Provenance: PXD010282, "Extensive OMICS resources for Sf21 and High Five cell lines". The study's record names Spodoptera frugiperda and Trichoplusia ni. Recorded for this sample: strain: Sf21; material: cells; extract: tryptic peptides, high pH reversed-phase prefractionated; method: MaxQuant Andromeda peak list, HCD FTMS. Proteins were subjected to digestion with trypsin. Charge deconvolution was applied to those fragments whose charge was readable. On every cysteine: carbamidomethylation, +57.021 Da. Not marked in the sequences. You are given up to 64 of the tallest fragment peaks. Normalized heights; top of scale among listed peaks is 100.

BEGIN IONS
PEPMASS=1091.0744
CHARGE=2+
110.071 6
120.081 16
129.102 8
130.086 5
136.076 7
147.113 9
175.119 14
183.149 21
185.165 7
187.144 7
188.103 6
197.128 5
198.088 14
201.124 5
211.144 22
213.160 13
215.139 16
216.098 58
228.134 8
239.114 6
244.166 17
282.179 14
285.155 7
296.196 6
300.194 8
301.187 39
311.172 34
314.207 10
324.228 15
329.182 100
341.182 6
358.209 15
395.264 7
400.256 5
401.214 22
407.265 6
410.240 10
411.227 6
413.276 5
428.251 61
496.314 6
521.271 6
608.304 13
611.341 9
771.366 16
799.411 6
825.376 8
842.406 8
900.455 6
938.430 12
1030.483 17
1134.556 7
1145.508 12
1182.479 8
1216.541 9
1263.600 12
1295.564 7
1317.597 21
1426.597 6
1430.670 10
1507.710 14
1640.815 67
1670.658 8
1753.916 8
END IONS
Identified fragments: [(129.10, "y1-H2O"), (130.09, "y1-NH3"), (136.08, "imm(Y)"), (147.11, "y1"), (183.15, "int(LP-CO)"), (185.17, "int(LV-CO)"), (187.14, "int(TL-CO)"), (188.10, "a2"), (197.13, "int(TL-H2O)"), (198.09, "b2-H2O"), (211.14, "int(LP)"), (213.16, "int(LV)"), (215.14, "int(TL)"), (216.10, "b2"), (244.17, "y2"), (296.20, "int(TLV-H2O)"), (301.19, "a3"), (311.17, "b3-H2O"), (314.21, "int(TLV)"), (324.23, "int(LPI)"), (329.18, "b3"), (341.18, "y3-NH3"), (358.21, "y3"), (400.26, "a4"), (410.24, "b4-H2O"), (411.23, "b4-NH3"), (428.25, "b4"), (496.31, "int(PILTA)"), (521.27, "y4"), (608.30, "y5"), (611.34, "int(PILTAD)"), (771.37, "y6"), (825.38, "y7-NH3"), (842.41, "y7"), (1030.48, "y9"), (1145.51, "y10"), (1216.54, "y11"), (1317.60, "y12"), (1430.67, "y13"), (1640.82, "y15"), (1753.92, "y16")]
First choice: NTLVLPILTADSTAYSYNPK (confident, 99%)
Modified residues: none; Calculated mass: 2180.1365 Da; Precursor error: -1.0 ppm; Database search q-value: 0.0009; Measured neutral mass: 2180.134 Da; Order not shown by the fragments: N1-T2, P6-I7, S12-T13